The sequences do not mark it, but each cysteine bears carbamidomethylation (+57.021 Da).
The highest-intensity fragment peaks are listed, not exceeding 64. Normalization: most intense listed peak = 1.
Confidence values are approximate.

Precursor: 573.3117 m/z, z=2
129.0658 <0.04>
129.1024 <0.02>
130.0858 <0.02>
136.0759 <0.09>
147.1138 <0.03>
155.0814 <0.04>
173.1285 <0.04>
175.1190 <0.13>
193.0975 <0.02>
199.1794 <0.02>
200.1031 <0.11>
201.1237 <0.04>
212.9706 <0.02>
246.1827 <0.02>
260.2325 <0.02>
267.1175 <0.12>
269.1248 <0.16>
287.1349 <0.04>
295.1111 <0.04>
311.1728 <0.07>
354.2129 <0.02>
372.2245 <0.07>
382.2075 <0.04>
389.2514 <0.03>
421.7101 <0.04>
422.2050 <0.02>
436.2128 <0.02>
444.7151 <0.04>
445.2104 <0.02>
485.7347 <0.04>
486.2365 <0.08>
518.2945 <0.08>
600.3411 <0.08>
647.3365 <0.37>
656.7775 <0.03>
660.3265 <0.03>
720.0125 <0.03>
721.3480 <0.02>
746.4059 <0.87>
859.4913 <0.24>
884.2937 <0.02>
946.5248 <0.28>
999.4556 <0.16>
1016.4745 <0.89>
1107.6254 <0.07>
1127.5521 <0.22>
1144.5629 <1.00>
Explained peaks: 746.4059 = y6, 647.3365 = y5, 946.5248 = y8, 859.4913 = y7, 269.1248 = b4-H2O, 175.1190 = y1, 200.1031 = b3, 518.2945 = y4, 372.2245 = y3-NH3, 173.1285 = int SI-CO, 382.2075 = b5-H2O, 129.0658 = b2, 287.1349 = b4, 201.1237 = int SI, 389.2514 = y3
Likeliest peptide: AGASIVEETLR
Match probability: 99%
Not ruled out: none found
Molecular formula: C48H84N14O18 | Calculated mass: 1144.6088 Da | Error: +0.0 ppm | Intensity explained: 43% | Bond coverage: 8 of 10 | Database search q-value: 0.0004 | Protein match: Ribosomal RNA processing protein 1 homolog (LOC113502729, A0A7E5WHI2) | Residues: 425-435 | Observed mass: 1144.609 Da

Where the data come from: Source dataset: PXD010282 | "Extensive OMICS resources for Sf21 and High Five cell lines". Species listed for the study: Spodoptera frugiperda and Trichoplusia ni. The peptides come from proteins digested with trypsin. Processing: isotope clusters collapsed and converted to charge 1; other peaks left as measured.